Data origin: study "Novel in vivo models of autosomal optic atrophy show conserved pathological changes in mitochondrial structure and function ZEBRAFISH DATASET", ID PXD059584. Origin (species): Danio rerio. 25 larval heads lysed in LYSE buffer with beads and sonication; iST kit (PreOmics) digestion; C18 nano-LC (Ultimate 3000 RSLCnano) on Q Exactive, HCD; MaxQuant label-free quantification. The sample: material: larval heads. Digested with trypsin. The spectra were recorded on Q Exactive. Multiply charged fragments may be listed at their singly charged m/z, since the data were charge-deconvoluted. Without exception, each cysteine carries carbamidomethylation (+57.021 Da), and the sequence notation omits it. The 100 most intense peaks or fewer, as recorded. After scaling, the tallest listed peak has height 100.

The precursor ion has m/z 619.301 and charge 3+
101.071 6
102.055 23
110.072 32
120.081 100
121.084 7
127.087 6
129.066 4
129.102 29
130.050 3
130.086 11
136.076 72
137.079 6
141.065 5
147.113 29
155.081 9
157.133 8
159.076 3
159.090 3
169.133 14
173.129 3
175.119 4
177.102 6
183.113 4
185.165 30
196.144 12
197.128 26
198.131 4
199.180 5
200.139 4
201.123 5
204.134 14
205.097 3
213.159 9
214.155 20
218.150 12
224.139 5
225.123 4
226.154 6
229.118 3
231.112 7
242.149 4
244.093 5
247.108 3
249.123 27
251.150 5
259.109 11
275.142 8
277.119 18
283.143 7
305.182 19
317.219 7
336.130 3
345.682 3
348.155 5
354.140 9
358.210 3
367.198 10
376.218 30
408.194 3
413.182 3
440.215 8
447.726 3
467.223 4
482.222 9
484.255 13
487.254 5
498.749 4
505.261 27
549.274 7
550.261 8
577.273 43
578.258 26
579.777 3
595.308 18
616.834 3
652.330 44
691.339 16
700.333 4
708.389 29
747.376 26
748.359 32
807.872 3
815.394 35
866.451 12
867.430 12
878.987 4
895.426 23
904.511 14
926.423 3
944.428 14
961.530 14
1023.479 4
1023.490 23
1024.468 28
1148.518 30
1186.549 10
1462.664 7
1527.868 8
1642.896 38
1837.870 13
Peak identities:
m/z 101.071: a1
m/z 102.055: immonium E
m/z 110.072: immonium H
m/z 120.081: immonium F
m/z 121.084: immonium F isotope
m/z 129.102: y1-H2O
m/z 130.086: y1-NH3
m/z 136.076: immonium Y
m/z 137.079: immonium Y isotope
m/z 141.065: internal-AS-H2O
m/z 147.113: y1
m/z 159.076: internal-AS
m/z 177.102: internal-GF-CO
m/z 200.139: y2-H2O
m/z 201.123: y2-NH3
m/z 205.097: internal-GF
m/z 214.155: a2
m/z 218.150: y2
m/z 224.139: b2-H2O
m/z 225.123: b2-NH3
m/z 242.149: b2
m/z 249.123: internal-FE-CO
m/z 251.150: internal-HL
m/z 259.109: internal-FE-H2O
m/z 277.119: internal-FE
m/z 305.182: y3
m/z 336.130: internal-SEH-H2O
m/z 345.682: b6-H2O 2+
m/z 348.155: internal-FEA
m/z 354.140: internal-SEH
m/z 358.210: y4-H2O
m/z 376.218: y4
m/z 408.194: y7 2+
m/z 440.215: b4-H2O
m/z 447.726: b8-H2O 2+
m/z 467.223: internal-LSEH
m/z 487.254: y5-H2O
m/z 505.261: y5
m/z 577.273: b5-H2O
m/z 578.258: b5-NH3
m/z 652.330: y6
m/z 691.339: b6-NH3
m/z 747.376: b7-H2O
m/z 748.359: b7-NH3
m/z 807.872: y14 2+
m/z 815.394: y7
m/z 895.426: b8-NH3
m/z 926.423: y8-H2O
m/z 944.428: y8
m/z 1023.490: b9-H2O
m/z 1024.468: b9-NH3
m/z 1148.518: y10
m/z 1186.549: b10-H2O
m/z 1462.664: b12-H2O
Rank 1: QLSEHLGFEYFEASAK, probability 99%
PTMs: none | Elemental formula: C85H122N20O27 | Share of listed intensity explained: 68% | Cleavages seen: 10 of 15 | Protein: Ras-related protein Rab-3 (rab3ab, Q5RGB5) | Residues: 152-167 | Organism: Danio rerio | Measured neutral mass: 1854.881 Da | Residues whose order the peaks leave open: Q1-L2, S3-L6, G7-F8